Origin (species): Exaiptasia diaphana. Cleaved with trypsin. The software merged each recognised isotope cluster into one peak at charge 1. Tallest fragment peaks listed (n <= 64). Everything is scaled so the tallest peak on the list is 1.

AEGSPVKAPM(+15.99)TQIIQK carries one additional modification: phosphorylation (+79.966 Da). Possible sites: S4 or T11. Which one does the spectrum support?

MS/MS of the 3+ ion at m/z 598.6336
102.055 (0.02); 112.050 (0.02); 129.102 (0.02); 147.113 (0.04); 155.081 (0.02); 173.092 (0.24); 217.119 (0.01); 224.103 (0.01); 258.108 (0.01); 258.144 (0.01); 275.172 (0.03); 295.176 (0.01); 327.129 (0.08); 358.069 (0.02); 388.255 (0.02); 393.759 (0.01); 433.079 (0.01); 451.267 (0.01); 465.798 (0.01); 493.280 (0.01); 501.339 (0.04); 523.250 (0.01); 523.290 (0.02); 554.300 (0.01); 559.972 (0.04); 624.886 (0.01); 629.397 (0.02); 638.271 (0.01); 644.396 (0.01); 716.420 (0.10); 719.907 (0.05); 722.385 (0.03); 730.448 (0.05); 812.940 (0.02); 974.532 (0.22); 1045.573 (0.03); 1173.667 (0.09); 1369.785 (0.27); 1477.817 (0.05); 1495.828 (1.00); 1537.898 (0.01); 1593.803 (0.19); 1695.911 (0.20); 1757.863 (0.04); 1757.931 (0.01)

Result: site S4, AEGS(+79.97)PVKAPM(+15.99)TQIIQK. Looking at y8 at 974.532, y10 at 1173.667 and y12 at 1369.785, the match is with S4, not with T11.

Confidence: 99%
Identified fragments: 147.113: y1; 275.172: y2; 388.255: y3; 501.339: y4; 629.397: y5; 730.448: y6; 974.532: y8; 1045.573: y9; 523.290: y9^2; 1173.667: y10; 1369.785: y12; 1593.803: y14; 258.108: b3; 129.102: y1-18; 258.144: y2-17; 719.907: y13-98^2; 1495.828: y14-98; 812.940: y15-98^2; 327.129: b4-98; 523.250: b6-98; 722.385: b8-98; 638.271: b12-18^2; 173.092: a2; 102.055: Imm-E